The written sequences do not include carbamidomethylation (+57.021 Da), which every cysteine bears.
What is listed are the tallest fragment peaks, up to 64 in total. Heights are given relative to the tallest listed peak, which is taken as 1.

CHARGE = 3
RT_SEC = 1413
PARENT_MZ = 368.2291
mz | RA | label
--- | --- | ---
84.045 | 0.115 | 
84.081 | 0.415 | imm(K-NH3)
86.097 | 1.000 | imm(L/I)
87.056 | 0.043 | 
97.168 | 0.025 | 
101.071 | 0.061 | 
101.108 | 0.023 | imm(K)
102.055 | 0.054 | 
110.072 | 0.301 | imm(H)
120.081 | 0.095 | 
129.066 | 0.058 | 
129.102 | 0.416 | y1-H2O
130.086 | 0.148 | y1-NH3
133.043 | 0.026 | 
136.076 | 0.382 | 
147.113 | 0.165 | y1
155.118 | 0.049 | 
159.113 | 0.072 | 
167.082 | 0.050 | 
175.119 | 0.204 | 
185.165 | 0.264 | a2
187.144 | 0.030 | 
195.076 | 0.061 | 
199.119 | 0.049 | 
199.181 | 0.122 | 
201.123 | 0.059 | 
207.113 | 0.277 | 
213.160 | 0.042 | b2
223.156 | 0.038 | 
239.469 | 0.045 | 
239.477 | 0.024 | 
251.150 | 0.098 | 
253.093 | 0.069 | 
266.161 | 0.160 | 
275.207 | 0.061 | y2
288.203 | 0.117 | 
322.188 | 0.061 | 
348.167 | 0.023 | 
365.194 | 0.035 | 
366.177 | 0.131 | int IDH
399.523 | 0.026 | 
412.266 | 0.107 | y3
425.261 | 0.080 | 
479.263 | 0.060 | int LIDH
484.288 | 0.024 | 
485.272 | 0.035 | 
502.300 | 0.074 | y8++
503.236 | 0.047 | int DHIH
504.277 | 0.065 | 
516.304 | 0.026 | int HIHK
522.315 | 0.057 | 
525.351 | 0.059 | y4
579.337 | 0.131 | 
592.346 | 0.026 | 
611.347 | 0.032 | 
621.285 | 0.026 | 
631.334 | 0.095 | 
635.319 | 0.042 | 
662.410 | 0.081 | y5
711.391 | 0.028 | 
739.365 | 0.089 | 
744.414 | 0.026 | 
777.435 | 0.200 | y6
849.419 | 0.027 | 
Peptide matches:
- VLIDHIHKK, probability 99%
Matched intensity: 52%
Backbone bonds with an ion: 8 of 8
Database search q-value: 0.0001
Measured neutral mass: 1101.665 Da

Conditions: Species: Schistosoma mansoni. Experimental condition: material: esophageal fragment; time: adult, 45 days after mouse infection. Digestion was done with trypsin.